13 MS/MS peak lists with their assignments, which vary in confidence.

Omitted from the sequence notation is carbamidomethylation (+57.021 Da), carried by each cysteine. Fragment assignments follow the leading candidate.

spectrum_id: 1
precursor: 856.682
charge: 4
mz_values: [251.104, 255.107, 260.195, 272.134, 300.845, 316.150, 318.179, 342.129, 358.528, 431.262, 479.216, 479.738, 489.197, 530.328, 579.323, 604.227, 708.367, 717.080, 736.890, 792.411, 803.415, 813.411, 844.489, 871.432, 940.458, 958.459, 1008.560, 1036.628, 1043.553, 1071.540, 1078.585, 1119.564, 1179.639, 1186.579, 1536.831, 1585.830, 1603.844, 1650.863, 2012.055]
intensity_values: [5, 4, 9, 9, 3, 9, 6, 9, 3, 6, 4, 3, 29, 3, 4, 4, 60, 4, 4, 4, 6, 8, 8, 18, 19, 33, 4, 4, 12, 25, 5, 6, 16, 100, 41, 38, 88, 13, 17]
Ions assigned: 318.179 -> y(3), 431.262 -> y(4), 530.328 -> y(5), 844.489 -> y(8), 1078.585 -> y(10), 1179.639 -> y(11), 1536.831 -> y(14), 1650.863 -> y(15), 2012.055 -> y(18), 1119.564 -> y(20)^2, 272.134 -> b(2), 579.323 -> b(5), 708.367 -> b(6), 871.432 -> b(7), 958.459 -> b(8), 479.738 -> b(8)^2, 1071.540 -> b(9), 1186.579 -> b(10), 255.107 -> b(2)-17, 940.458 -> b(8)-18, 1043.553 -> a(9), 251.104 -> int(YS), 316.150 -> int(SID), 342.129 -> int(DPE), 479.216 -> int(YSID), 489.197 -> int(DPEF)
Leading candidate: DRPPLEYSIDPEFDVNPFLTAYADKVINGK
Confidence in the match: 99%
Molecular formula: C157H235N37O49; Cleavages seen: 16 of 29; Precursor neutral mass: 3422.699 Da

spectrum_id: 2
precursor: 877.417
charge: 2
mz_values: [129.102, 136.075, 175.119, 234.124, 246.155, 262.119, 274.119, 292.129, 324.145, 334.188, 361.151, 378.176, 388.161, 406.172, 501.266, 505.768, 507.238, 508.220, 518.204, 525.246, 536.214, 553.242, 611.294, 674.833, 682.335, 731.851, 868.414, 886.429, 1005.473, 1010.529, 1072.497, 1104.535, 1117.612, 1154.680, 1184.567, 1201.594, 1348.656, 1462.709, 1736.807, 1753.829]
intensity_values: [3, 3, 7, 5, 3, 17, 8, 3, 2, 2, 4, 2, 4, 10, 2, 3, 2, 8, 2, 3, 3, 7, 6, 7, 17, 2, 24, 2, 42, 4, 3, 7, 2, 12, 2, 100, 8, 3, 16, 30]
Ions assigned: 175.119 -> y(1), 246.155 -> y(2), 611.294 -> y(5), 682.335 -> y(6), 868.414 -> y(7), 1005.473 -> y(8), 1104.535 -> y(9), 1201.594 -> y(10), 1348.656 -> y(11), 674.833 -> y(11)^2, 1462.709 -> y(12), 731.851 -> y(12)^2, 292.129 -> b(3), 406.172 -> b(4), 553.242 -> b(5), 886.429 -> b(8), 1072.497 -> b(9), 507.238 -> y(4)-17, 1184.567 -> y(10)-17, 274.119 -> b(3)-18, 388.161 -> b(4)-18, 536.214 -> b(5)-17, 378.176 -> a(4), 525.246 -> a(5), 1753.829 -> prec, 234.124 -> int(FN-28), 262.119 -> int(FN), 324.145 -> int(HW), 334.188 -> int(PVH)
Leading candidate: GSFNFPVHWASMFAR
Confidence in the match: 99%
Molecular formula: C83H112N22O19S; Cleavages seen: 10 of 14; Precursor neutral mass: 1752.819 Da

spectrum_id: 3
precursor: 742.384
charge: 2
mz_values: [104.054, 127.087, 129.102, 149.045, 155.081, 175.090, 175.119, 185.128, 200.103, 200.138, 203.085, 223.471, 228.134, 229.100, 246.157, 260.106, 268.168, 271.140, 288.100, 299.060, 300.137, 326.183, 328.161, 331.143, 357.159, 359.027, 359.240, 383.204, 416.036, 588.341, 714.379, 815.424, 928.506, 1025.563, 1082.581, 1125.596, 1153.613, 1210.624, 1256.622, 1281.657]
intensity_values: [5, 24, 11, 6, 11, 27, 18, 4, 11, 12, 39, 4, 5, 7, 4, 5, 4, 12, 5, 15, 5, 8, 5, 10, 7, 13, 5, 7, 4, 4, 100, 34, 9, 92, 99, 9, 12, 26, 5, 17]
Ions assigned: 175.119 -> y(1), 246.157 -> y(2), 359.240 -> y(3), 714.379 -> y(6), 815.424 -> y(7), 928.506 -> y(8), 1025.563 -> y(9), 1082.581 -> y(10), 1153.613 -> y(11), 1210.624 -> y(12), 1281.657 -> y(13), 203.085 -> b(2), 331.143 -> b(4), 175.090 -> a(2), 127.087 -> int(GP-28), 155.081 -> int(GP), 185.128 -> int(LA), 200.103 -> int(AGA), 260.106 -> int(MAG), 104.054 -> Imm-M
Leading candidate: AMAGAGPLTPEELAR
Confidence in the match: 99%
Molecular formula: C63H106N18O21S; Cleavages seen: 11 of 14; Precursor neutral mass: 1482.753 Da

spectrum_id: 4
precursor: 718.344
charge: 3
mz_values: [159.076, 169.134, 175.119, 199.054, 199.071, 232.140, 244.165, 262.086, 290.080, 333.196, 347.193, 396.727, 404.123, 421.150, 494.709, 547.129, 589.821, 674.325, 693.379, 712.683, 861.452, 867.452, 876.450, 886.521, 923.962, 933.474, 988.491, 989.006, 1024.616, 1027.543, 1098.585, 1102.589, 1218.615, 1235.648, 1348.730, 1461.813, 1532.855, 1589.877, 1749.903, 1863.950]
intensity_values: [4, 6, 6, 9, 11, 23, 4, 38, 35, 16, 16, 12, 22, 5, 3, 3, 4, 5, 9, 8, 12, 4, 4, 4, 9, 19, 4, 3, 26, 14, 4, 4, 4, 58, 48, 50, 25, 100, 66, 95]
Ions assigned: 175.119 -> y(1), 232.140 -> y(2), 589.821 -> y(10)^2, 1235.648 -> y(11), 1348.730 -> y(12), 1461.813 -> y(13), 1532.855 -> y(14), 1589.877 -> y(15), 1749.903 -> y(16), 1863.950 -> y(17), 290.080 -> b(2), 404.123 -> b(3), 1218.615 -> y(11)-17, 923.962 -> y(17)-17^2, 988.491 -> y(18)-17^2, 547.129 -> b(4)-17, 262.086 -> a(2)
Leading candidate: CENCGALIGYLTNGRLEGR
Confidence in the match: 99%
Molecular formula: C88H145N29O30S2; Cleavages seen: 10 of 18; Precursor neutral mass: 2152.010 Da

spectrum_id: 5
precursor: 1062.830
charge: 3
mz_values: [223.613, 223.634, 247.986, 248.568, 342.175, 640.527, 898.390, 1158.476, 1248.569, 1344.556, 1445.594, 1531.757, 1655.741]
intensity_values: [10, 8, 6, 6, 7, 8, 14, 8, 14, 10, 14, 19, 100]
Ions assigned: 898.390 -> y(8), 1158.476 -> y(10), 1344.556 -> y(11), 1445.594 -> y(12), 1655.741 -> y(14), 1248.569 -> b(11), 1531.757 -> b(14)
Leading candidate: DNQHPGWWAGVIGIPITWMEGGTTDYER
Confidence in the match: 60%
Alternatives: none of these (40%)
Precursor neutral mass: 3185.468 Da

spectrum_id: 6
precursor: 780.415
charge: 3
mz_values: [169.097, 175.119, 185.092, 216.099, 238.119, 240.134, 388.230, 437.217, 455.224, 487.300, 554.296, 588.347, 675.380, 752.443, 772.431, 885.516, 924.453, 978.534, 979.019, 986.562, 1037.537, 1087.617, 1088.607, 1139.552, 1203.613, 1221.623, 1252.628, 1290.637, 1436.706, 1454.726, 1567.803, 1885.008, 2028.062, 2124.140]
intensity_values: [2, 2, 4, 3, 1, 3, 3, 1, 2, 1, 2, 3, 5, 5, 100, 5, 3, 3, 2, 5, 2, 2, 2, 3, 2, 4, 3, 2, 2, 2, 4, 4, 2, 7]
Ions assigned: 175.119 -> y(1), 388.230 -> y(4), 487.300 -> y(5), 588.347 -> y(6), 675.380 -> y(7), 772.431 -> y(8), 885.516 -> y(9), 986.562 -> y(10), 1087.617 -> y(11), 1885.008 -> y(18), 978.534 -> y(19)^2, 2124.140 -> y(21), 216.099 -> b(3), 455.224 -> b(6), 554.296 -> b(7), 1139.552 -> b(12), 1252.628 -> b(13), 1454.726 -> b(15), 1567.803 -> b(16), 437.217 -> b(6)-18, 1436.706 -> b(15)-18, 169.097 -> int(PA), 185.092 -> int(SP), 240.134 -> int(PAA)
Leading candidate: GASPAAVQGREDITTIPSTVAAAR
Confidence in the match: 99%
Molecular formula: C98H167N31O35; Cleavages seen: 14 of 23; Precursor neutral mass: 2338.223 Da

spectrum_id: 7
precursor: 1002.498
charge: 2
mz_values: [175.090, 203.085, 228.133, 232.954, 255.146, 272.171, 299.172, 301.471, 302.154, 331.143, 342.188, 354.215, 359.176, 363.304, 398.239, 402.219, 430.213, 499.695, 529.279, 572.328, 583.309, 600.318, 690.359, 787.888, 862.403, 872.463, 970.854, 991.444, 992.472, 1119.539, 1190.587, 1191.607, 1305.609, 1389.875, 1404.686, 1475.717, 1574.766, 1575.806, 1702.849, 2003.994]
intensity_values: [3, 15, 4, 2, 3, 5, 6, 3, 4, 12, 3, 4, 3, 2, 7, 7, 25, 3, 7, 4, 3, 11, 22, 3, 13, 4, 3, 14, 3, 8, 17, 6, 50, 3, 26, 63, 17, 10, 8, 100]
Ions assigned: 272.171 -> y(2), 690.359 -> y(6), 862.403 -> y(8), 991.444 -> y(9), 1119.539 -> y(10), 1190.587 -> y(11), 1305.609 -> y(12), 1404.686 -> y(13), 1475.717 -> y(14), 1574.766 -> y(15), 787.888 -> y(15)^2, 1702.849 -> y(17), 203.085 -> b(2), 302.154 -> b(3), 359.176 -> b(4), 430.213 -> b(5), 529.279 -> b(6), 600.318 -> b(7), 255.146 -> y(2)-17, 175.090 -> a(2), 402.219 -> a(5), 2003.994 -> prec, 228.133 -> int(AVG), 299.172 -> int(AVGA)
Leading candidate: MAVGAVAVDAKEGDMSSLPR
Confidence in the match: 99%
Molecular formula: C83H142N24O29S2; Cleavages seen: 13 of 19; Precursor neutral mass: 2002.981 Da

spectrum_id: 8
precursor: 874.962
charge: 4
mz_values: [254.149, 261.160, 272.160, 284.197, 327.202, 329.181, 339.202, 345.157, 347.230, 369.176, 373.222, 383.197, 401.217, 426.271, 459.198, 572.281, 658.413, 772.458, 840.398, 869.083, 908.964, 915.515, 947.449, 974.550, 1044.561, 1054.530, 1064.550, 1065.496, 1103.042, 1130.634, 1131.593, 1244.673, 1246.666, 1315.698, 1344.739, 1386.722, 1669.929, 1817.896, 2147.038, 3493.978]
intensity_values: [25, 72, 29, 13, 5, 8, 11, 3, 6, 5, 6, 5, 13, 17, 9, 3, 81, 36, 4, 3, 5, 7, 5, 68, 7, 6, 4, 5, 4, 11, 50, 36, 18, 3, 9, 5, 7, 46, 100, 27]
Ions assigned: 347.230 -> y(3), 658.413 -> y(6), 772.458 -> y(7), 974.550 -> y(9), 1130.634 -> y(11), 1344.739 -> y(13), 261.160 -> b(2)
Leading candidate: IFLDTANLDSIKKYNDMGLVDGVTTNPTLLSK
Confidence in the match: 60%
Alternatives: none of these (40%)
Precursor neutral mass: 3495.819 Da

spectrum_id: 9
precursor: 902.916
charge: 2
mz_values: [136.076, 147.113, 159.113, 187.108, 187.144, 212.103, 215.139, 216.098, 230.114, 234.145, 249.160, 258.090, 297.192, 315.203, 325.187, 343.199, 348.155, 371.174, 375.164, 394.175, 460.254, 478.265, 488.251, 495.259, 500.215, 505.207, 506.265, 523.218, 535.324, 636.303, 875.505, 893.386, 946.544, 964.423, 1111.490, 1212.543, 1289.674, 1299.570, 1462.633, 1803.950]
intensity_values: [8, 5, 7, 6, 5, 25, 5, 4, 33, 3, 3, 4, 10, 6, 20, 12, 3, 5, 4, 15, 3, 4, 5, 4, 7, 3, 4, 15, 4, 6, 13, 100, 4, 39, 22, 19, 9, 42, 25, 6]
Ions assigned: 147.113 -> y(1), 234.145 -> y(2), 394.175 -> y(3), 523.218 -> y(4), 636.303 -> y(5), 893.386 -> y(7), 964.423 -> y(8), 1111.490 -> y(9), 1212.543 -> y(10), 1299.570 -> y(11), 1462.633 -> y(12), 230.114 -> b(3), 343.199 -> b(4), 506.265 -> b(5), 505.207 -> y(4)-18, 212.103 -> b(3)-18, 325.187 -> b(4)-18, 488.251 -> b(5)-18, 315.203 -> a(4), 478.265 -> a(5), 187.144 -> int(TL-28), 215.139 -> int(TL), 258.090 -> int(PC), 371.174 -> int(PCI), 500.215 -> int(PCIE), 136.076 -> Imm-Y
Leading candidate: GATLYSTFAPCIECSK
Confidence in the match: 99%
Molecular formula: C78H121N19O26S2; Cleavages seen: 12 of 15; Precursor neutral mass: 1803.817 Da

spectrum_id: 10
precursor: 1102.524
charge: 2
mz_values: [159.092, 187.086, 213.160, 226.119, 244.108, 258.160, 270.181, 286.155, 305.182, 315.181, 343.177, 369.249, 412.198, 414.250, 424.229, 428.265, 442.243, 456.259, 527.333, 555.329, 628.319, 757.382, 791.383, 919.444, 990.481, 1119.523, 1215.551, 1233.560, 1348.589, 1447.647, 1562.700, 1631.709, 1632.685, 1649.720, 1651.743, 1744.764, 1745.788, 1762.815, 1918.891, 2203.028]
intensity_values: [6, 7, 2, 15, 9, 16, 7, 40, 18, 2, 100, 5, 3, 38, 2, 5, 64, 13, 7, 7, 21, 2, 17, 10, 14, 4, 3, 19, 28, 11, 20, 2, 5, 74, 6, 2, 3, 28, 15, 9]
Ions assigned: 305.182 -> y(3), 628.319 -> y(5), 791.383 -> y(6), 919.444 -> y(7), 990.481 -> y(8), 1119.523 -> y(9), 1233.560 -> y(10), 1348.589 -> y(11), 1447.647 -> y(12), 1562.700 -> y(13), 1649.720 -> y(14), 1918.891 -> y(17), 286.155 -> b(2), 343.177 -> b(3), 442.243 -> b(4), 555.329 -> b(5), 757.382 -> b(7), 1762.815 -> b(15), 1215.551 -> y(10)-18, 1631.709 -> y(14)-18, 1632.685 -> y(14)-17, 424.229 -> b(4)-18, 1745.788 -> b(15)-17, 258.160 -> a(2), 315.181 -> a(3), 414.250 -> a(4), 527.333 -> a(5), 213.160 -> int(VI), 244.108 -> int(WG), 270.181 -> int(GVI), 456.259 -> int(WGVI), 159.092 -> Imm-W
Leading candidate: VWGVISDVDNEAQYWHGTK
Confidence in the match: 99%
Molecular formula: C100H142N26O31; Cleavages seen: 15 of 18; Precursor neutral mass: 2203.033 Da

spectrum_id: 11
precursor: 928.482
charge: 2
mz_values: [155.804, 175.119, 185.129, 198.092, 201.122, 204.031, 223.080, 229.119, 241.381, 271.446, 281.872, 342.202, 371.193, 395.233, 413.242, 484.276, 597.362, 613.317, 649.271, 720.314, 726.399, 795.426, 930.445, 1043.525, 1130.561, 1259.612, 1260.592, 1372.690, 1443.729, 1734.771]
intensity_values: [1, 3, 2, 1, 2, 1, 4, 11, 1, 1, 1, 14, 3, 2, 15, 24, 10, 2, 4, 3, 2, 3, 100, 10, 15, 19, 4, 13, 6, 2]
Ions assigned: 175.119 -> y(1), 649.271 -> y(5), 720.314 -> y(6), 930.445 -> y(8), 1043.525 -> y(9), 1130.561 -> y(10), 1259.612 -> y(11), 1372.690 -> y(12), 1443.729 -> y(13), 229.119 -> b(2), 342.202 -> b(3), 413.242 -> b(4), 484.276 -> b(5), 597.362 -> b(6), 726.399 -> b(7), 395.233 -> b(4)-18, 795.426 -> b(8)-18, 201.122 -> a(2), 185.129 -> int(LA)
Leading candidate: DLLAAIESIPLAANCER
Confidence in the match: 99%
Molecular formula: C79H134N22O27S; Cleavages seen: 11 of 16; Precursor neutral mass: 1854.949 Da

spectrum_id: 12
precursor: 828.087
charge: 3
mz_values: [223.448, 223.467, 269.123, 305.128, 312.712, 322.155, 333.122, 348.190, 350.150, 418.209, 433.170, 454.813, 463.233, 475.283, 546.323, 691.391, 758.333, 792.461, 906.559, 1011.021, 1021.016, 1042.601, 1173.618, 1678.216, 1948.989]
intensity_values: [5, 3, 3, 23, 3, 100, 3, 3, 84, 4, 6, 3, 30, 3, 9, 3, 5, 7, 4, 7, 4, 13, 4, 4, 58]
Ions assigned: 475.283 -> y(4), 546.323 -> y(5), 792.461 -> y(7), 1042.601 -> y(9), 1948.989 -> y(17), 350.150 -> b(2), 463.233 -> b(3), 322.155 -> a(2), 348.190 -> int(YLA), 433.170 -> int(PGYD)
Leading candidate: WYLAPGYDTELMHLFVATNLK
Confidence in the match: 90%
Molecular formula: C118H172N26O31S; Cleavages seen: 7 of 20; Precursor neutral mass: 2481.239 Da

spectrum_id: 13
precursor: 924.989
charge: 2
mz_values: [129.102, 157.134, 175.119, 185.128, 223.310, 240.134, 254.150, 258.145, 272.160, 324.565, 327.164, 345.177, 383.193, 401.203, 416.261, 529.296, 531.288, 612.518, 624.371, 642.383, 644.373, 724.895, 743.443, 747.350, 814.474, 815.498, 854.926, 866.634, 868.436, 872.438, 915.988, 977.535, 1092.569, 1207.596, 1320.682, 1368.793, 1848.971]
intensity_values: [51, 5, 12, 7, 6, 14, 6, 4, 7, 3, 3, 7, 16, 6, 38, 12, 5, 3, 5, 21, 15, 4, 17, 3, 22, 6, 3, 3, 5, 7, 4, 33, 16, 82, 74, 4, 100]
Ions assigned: 175.119 -> y(1), 416.261 -> y(4), 531.288 -> y(5), 644.373 -> y(6), 743.443 -> y(7), 814.474 -> y(8), 977.535 -> y(9), 1092.569 -> y(10), 1207.596 -> y(11), 1320.682 -> y(12), 724.895 -> y(13)^2, 868.436 -> y(16)^2, 185.128 -> b(2), 272.160 -> b(3), 401.203 -> b(4), 529.296 -> b(5), 642.383 -> b(6), 872.438 -> b(8), 254.150 -> b(3)-18, 383.193 -> b(4)-18, 624.371 -> b(6)-18, 157.134 -> a(2), 915.988 -> prec-18^2, 1848.971 -> prec, 240.134 -> int(EK-18), 258.145 -> int(EK), 327.164 -> int(SEK-18), 345.177 -> int(SEK)
Leading candidate: LASEKIDDYAVLDAAVR
Confidence in the match: 99%
Molecular formula: C81H133N21O28; Cleavages seen: 14 of 16; Precursor neutral mass: 1847.963 Da

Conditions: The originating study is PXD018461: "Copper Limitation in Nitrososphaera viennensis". The biological material was derived from Nitrososphaera viennensis EN76. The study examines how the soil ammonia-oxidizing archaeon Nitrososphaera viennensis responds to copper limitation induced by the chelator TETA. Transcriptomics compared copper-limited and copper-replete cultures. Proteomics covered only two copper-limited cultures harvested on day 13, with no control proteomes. Cleaved with trypsin. What were the spectra measured on? Q Exactive Plus. Processing: isotope clusters collapsed and converted to charge 1; other peaks left as measured.